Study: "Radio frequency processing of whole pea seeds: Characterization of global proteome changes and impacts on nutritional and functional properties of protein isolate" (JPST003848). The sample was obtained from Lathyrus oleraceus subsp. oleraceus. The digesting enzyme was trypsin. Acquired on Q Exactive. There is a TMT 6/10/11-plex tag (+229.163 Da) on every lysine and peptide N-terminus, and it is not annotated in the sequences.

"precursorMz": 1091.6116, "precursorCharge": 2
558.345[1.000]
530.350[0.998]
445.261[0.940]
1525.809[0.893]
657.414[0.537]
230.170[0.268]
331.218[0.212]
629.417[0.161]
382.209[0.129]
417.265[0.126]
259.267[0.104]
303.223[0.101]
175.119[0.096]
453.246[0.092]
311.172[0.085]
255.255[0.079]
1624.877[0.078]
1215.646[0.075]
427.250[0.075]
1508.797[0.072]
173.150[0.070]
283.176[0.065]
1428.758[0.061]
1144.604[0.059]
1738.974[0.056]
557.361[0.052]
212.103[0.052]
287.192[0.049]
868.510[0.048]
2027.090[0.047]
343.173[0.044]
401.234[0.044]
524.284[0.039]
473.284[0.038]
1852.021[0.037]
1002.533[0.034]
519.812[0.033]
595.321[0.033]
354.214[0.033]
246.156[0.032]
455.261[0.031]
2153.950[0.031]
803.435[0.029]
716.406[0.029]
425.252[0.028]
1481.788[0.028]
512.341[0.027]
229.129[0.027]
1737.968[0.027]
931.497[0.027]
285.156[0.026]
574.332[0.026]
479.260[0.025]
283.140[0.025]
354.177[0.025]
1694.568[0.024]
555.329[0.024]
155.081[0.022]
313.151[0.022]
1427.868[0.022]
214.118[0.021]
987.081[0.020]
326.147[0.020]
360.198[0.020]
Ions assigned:
y1: 175.119
y2: 246.156
y3: 360.198
y4: 473.284
y5: 574.332
y7: 716.406
y8: 803.435
y9: 931.497
y10: 1002.533
y12: 1144.604
y13: 1215.646
y16: 1428.758
y17: 1525.809
y18: 1624.877
y19: 1737.968
y20: 1852.021
b1: 331.218
b2: 445.261
b3: 558.345
b4: 657.414
b7: 868.510
y2-NH3: 229.129
y3-NH3: 343.173
b2-H2O: 427.250
a1: 303.223
a2: 417.265
a3: 530.350
a4: 629.417
int. PG: 155.081
int. PGG: 212.103
int. GGV: 214.118
int. GGVA: 285.156
int. VPGG: 311.172
int. PGGVA: 382.209
int. PGGVAA: 453.246
whole tag: 230.170
y19 M+1: 1738.974
Assignment: TNIVPGGVAAAAQSAATLNAR (almost certain)
Modifications: only the fixed ones | Monoisotopic mass: 2181.2069 Da | Precursor error: +0.8 ppm | Intensity explained: 86% | Taxon: Pisum sativum | Order taken from the database: none